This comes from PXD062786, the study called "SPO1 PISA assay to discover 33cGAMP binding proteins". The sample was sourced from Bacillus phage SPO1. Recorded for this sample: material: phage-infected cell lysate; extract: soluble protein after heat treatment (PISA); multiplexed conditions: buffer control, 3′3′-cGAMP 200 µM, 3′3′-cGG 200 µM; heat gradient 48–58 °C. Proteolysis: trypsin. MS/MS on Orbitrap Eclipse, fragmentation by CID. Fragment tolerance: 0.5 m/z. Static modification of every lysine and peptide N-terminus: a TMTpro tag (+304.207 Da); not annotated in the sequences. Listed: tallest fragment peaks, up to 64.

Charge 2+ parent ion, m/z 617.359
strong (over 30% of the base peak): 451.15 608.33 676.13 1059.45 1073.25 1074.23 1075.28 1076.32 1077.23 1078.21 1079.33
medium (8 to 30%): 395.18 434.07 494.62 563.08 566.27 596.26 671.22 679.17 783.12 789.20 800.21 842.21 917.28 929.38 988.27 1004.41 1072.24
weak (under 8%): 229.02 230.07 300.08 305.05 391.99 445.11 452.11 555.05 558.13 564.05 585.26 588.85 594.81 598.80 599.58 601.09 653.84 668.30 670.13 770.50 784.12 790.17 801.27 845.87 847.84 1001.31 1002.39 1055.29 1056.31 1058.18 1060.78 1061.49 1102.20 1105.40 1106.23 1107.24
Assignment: EEIIQAAR
Match confidence: very strong
Next best: none
Chemical formula: C47[13C]7H93N13[15N]2O17
Calculated mass: 1232.7049 Da
Intensity explained: 28%
Backbone bonds with an ion: 7 of 7
Peak assignments: y4 at 445.11, y5 at 558.13, y6 at 671.22, y7 at 800.21, b1 at 434.07, b2 at 563.08, b3 at 676.13, b4 at 789.20, b5 at 917.28, b6 at 988.27, b7 at 1059.45, y7-NH3 at 783.12, precursor-H2O²⁺ at 608.33, b2+i at 564.05, y7-NH3+i at 784.12, b4+i at 790.17, y7+i at 801.27